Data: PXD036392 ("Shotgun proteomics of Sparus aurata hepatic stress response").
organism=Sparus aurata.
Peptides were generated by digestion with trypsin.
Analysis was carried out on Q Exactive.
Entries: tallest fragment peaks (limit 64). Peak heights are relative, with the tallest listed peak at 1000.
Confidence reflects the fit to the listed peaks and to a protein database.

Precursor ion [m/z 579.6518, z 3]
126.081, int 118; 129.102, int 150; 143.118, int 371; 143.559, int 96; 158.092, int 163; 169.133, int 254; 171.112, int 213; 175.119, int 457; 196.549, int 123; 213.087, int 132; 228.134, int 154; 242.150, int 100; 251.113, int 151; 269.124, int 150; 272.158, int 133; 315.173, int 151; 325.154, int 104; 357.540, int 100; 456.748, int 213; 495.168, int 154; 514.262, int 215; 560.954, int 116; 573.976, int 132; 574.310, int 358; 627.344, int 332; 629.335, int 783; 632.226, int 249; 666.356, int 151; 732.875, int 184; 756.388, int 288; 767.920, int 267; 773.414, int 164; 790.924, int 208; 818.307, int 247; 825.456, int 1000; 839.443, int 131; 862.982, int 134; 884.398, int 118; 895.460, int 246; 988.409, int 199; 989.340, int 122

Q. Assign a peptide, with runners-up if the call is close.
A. RDLEIERPVPGSNVR (99%)

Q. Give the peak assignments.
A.
175.119	y1
629.335	y6
315.173	y6++
825.456	y8
790.924	y14++
514.262	b4
627.344	b5
756.388	b6
456.748	b7++
158.092	y1-NH3
895.460	b7-NH3
666.356	b12-H2O++
573.976	p-NH3+++

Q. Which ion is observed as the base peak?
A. m/z 825.456 is due to y8, that is, the last 8 residues (PVPGSNVR), charge 1+.

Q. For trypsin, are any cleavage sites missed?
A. Yes, 1: after R1.